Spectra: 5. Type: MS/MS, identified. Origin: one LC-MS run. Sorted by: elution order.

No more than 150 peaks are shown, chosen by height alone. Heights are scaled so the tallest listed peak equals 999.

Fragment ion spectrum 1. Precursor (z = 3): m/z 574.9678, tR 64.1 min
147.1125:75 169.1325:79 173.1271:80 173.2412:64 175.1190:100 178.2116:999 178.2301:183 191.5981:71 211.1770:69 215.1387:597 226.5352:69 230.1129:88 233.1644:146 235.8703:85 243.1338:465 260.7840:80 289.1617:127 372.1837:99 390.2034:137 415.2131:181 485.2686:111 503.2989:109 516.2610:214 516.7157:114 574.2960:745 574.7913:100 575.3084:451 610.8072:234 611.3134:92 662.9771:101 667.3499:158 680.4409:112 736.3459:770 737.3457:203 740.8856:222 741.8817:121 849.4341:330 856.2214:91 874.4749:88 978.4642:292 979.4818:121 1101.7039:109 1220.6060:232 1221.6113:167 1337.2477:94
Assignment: LEFIK[GG]EIGYTHMK
Estimated confidence: near certain
Competing matches: none
Share of listed intensity explained: 50%; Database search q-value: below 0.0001; Protein's organism: Homo sapiens
Identified fragments:
147.1125  y1
215.1387  a2
243.1338  b2
390.2034  b3
415.2131  y3
503.2989  int. FIK[GG]
516.2610  y4
610.8072  y9++
611.3134  y9++ M+1
667.3499  y10++
736.3459  y6
737.3457  y6 M+1
740.8856  y11++
849.4341  y7
874.4749  b6
978.4642  y8
1220.6060  y9
1221.6113  y9 M+1

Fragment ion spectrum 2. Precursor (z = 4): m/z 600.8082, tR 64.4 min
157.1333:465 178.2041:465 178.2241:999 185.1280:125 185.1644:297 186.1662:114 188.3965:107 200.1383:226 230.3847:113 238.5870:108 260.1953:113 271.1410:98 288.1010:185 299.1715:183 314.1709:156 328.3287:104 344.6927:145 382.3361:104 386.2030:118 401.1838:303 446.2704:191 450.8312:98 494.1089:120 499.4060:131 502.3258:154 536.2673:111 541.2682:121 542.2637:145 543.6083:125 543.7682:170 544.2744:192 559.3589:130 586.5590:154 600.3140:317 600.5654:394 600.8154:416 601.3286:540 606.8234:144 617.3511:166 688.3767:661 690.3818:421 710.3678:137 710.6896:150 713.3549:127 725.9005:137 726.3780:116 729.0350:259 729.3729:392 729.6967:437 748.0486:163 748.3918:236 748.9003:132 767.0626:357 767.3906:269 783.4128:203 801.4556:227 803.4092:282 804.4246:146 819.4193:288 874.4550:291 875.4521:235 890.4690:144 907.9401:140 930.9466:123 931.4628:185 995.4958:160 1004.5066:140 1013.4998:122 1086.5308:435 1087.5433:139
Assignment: AINLQMFHK[GG]AQNAESSLQQK
Estimated confidence: very likely
Competing matches: none
Share of listed intensity explained: 13%; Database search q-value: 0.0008; Protein's organism: Homo sapiens
Identified fragments:
157.1333  a2
185.1280  b2
299.1715  b3
386.2030  y3-NH3
690.3818  y6
819.4193  y7
890.4690  y8
930.9466  y15++
1004.5066  y9

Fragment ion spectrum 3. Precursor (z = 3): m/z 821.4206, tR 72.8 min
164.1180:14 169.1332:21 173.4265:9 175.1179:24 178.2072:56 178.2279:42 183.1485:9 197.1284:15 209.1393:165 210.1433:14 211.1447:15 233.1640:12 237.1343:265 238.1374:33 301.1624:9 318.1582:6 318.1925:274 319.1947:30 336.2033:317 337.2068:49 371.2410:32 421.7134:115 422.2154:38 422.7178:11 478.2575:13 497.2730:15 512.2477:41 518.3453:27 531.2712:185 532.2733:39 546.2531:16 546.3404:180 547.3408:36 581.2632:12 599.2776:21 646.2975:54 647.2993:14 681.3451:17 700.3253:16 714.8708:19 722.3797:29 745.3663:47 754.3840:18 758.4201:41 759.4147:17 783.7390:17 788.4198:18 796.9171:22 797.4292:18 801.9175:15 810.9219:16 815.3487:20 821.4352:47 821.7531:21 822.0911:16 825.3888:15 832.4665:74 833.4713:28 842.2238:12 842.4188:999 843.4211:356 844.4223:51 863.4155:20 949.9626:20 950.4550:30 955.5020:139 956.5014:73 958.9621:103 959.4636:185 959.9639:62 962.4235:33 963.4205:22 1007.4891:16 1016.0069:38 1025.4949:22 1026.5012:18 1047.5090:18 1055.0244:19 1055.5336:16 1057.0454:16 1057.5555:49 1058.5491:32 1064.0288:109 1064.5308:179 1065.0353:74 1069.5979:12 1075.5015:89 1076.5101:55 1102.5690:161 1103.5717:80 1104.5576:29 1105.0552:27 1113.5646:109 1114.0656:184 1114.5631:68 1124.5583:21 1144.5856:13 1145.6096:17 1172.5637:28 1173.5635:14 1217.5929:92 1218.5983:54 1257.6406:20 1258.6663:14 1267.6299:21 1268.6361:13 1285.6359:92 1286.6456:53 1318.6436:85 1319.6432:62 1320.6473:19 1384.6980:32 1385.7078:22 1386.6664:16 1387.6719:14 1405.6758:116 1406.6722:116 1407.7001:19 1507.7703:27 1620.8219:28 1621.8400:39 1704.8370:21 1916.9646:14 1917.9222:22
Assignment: HVVPLPDGK[GG]STDFLPVDC[Carbamidomethyl]PVR
Estimated confidence: near certain
Competing matches: none
Share of listed intensity explained: 80%; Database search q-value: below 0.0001; Protein's organism: Homo sapiens
Identified fragments:
169.1332  int. VP-CO
175.1179  y1
183.1485  int. PL-CO
197.1284  int. VP
209.1393  a2
210.1433  a2 M+1
211.1447  int. PL
237.1343  b2
238.1374  b2 M+1
318.1925  b3-H2O
319.1947  b3-H2O M+1
336.2033  b3
337.2068  b3 M+1
371.2410  y3
421.7134  y7++
422.2154  y7++ M+1
422.7178  y7++ M+2
478.2575  y8++
512.2477  int. PDGK[GG]
518.3453  a5
531.2712  y4
532.2733  y4 M+1
546.2531  int. K[GG]STD
546.3404  b5
547.3408  b5 M+1
599.2776  int. PDGK[GG]S
646.2975  y5
647.2993  y5 M+1
700.3253  int. PDGK[GG]ST
722.3797  int. PLPDGK[GG]
745.3663  y6
754.3840  b13++
758.4201  b7
797.4292  b8-H2O
801.9175  b14-H2O++
810.9219  b14++
825.3888  y7-NH3
842.4188  y7
843.4211  y7 M+1
844.4223  y7 M+2
949.9626  y16-H2O++
950.4550  y16-NH3++
955.5020  y8
956.5014  y8 M+1
958.9621  y16++
959.4636  y16++ M+1
959.9639  y16++ M+2
1055.0244  y18-H2O++
1055.5336  y18-H2O++ M+1
1064.0288  y18++
1064.5308  y18++ M+1
1065.0353  y18++ M+2
1102.5690  y9
1103.5717  y9 M+1
1104.5576  y19-H2O++
1105.0552  y19-H2O++ M+1
1113.5646  y19++
1114.0656  y19++ M+1
1114.5631  y19++ M+2
1217.5929  y10
1218.5983  y10 M+1
1318.6436  y11
1319.6432  y11 M+1
1320.6473  y11 M+2
1405.6758  y12
1406.6722  y12 M+1
1704.8370  y14

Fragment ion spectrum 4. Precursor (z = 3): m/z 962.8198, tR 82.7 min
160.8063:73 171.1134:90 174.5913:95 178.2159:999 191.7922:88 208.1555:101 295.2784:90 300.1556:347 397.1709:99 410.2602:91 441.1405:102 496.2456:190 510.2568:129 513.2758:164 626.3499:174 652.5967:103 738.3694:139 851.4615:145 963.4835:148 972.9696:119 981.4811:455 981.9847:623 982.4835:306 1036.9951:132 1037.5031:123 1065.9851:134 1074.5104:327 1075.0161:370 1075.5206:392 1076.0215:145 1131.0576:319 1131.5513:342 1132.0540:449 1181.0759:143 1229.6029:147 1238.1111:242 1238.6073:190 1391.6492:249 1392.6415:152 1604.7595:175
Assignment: LGEINVIGEPFLNVNC[Carbamidomethyl]EHIK[GG]SFDK
Estimated confidence: very likely
Competing matches: none
Share of listed intensity explained: 68%; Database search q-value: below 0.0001; Protein's organism: Homo sapiens
Identified fragments:
171.1134  b2
300.1556  b3
496.2456  y4
510.2568  b5-NH3
626.3499  b6
738.3694  y5
851.4615  y6
972.9696  y15-NH3++
981.4811  y15++
981.9847  y15++ M+1
982.4835  y15++ M+2
1036.9951  y16-H2O++
1037.5031  y16-H2O++ M+1
1065.9851  y17-NH3++
1074.5104  y17++
1075.0161  y17++ M+1
1075.5206  y17++ M+2
1076.0215  y17++ M+3
1131.0576  y18++
1131.5513  y18++ M+1
1132.0540  y18++ M+2
1391.6492  y10
1392.6415  y10 M+1
1604.7595  y12

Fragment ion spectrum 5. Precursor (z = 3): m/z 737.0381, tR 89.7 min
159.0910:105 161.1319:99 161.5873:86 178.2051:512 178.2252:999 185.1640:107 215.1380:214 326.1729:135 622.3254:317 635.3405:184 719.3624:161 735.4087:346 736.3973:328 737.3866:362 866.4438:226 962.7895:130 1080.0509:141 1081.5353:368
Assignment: ELTQK[GG]DWITNMITTC[Carbamidomethyl]LK
Estimated confidence: very likely
Competing matches: none
Share of listed intensity explained: 35%; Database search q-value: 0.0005; Protein's organism: Homo sapiens
Identified fragments:
159.0910  imm. W
215.1380  a2
326.1729  b3-H2O
622.3254  y5
735.4087  y6
866.4438  y7
1081.5353  y9

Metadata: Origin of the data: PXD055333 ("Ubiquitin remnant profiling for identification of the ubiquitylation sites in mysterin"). Sample species: Homo sapiens. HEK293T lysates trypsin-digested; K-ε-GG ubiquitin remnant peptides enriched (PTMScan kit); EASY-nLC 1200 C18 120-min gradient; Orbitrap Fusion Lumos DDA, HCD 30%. The sample: strain: HEK293T; material: cells; genotype: mysterin wild type overexpression; extract: K-ε-GG ubiquitin remnant peptide enrichment. Proteolytic enzyme: trypsin. The peptide ions were fragmented by HCD; the mass spectrometer was Orbitrap Fusion Lumos.